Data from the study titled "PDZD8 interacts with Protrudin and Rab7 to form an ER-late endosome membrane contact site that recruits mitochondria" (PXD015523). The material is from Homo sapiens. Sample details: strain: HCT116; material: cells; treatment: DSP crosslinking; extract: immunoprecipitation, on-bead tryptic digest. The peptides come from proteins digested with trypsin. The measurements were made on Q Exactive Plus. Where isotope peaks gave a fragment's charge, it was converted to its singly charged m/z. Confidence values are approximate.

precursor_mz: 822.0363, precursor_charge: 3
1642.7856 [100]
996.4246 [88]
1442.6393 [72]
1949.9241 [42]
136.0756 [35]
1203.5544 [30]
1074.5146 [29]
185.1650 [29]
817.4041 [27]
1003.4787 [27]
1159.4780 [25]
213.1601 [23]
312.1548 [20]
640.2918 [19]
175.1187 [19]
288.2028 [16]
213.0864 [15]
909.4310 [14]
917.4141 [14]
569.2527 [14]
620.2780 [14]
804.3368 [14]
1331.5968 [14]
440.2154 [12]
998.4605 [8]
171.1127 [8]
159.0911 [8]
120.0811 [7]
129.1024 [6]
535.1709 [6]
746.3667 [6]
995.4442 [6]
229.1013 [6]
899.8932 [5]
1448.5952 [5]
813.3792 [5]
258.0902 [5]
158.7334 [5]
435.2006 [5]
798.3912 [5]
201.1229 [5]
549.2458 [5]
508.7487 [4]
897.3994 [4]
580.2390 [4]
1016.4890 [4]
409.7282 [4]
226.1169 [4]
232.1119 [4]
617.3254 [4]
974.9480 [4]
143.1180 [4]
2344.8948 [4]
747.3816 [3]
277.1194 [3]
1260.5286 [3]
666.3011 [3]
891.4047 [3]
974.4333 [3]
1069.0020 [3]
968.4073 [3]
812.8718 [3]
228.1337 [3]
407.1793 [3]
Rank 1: LVSSPC(+57.02)C(+57.02)IVTSTYGW(+31.99)TANMER [85%]
Molecular formula: C103H162N28O36S3
Theoretical neutral mass: 2463.0869 Da
Precursor mass error: +0.1 ppm
Share of listed intensity explained: 46%
Cleavages seen: 11 of 20
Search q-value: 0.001
Protein match: Heat shock protein HSP 90-beta (HSP90AB1, P08238)
Taxon: Homo sapiens
Measured neutral mass: 2463.087 Da
Order taken from the database: L1-V2, S3-C7, T10-S11, G14-T16, M19-E20
Ion assignments:
1642.7856 [100] (y14-H2O)
996.4246 [88] (y8)
1442.6393 [72] (n/a)
1949.9241 [42] (n/a)
136.0756 [35] (imm(Y))
1203.5544 [30] (n/a)
1074.5146 [29] (n/a)
185.1650 [29] (a2)
817.4041 [27] (n/a)
1003.4787 [27] (n/a)
1159.4780 [25] (y9)
213.1601 [23] (b2)
312.1548 [20] (n/a)
640.2918 [19] (n/a)
175.1187 [19] (y1)
288.2028 [16] (n/a)
213.0864 [15] (n/a)
909.4310 [14] (n/a)
917.4141 [14] (b8)
569.2527 [14] (n/a)
620.2780 [14] (y5)
804.3368 [14] (b7)
1331.5968 [14] (n/a)
440.2154 [12] (n/a)
998.4605 [8] (b9-H2O)
171.1127 [8] (n/a)
159.0911 [8] (imm(W))
120.0811 [7] (n/a)
129.1024 [6] (n/a)
535.1709 [6] (n/a)
746.3667 [6] (n/a)
995.4442 [6] (n/a)
229.1013 [6] (n/a)
899.8932 [5] (n/a)
1448.5952 [5] (y12)
813.3792 [5] (n/a)
258.0902 [5] (internal PC(+57.02))
158.7334 [5] (n/a)
435.2006 [5] (y3)
798.3912 [5] (n/a)
201.1229 [5] (internal VT)
549.2458 [5] (y4)
508.7487 [4] (n/a)
897.3994 [4] (n/a)
580.2390 [4] (y9^2+)
1016.4890 [4] (b9)
409.7282 [4] (n/a)
226.1169 [4] (n/a)
232.1119 [4] (n/a)
617.3254 [4] (n/a)
974.9480 [4] (n/a)
143.1180 [4] (n/a)
2344.8948 [4] (n/a)
747.3816 [3] (n/a)
277.1194 [3] (n/a)
1260.5286 [3] (y10)
666.3011 [3] (n/a)
891.4047 [3] (n/a)
974.4333 [3] (n/a)
1069.0020 [3] (n/a)
968.4073 [3] (n/a)
812.8718 [3] (n/a)
228.1337 [3] (n/a)
407.1793 [3] (n/a)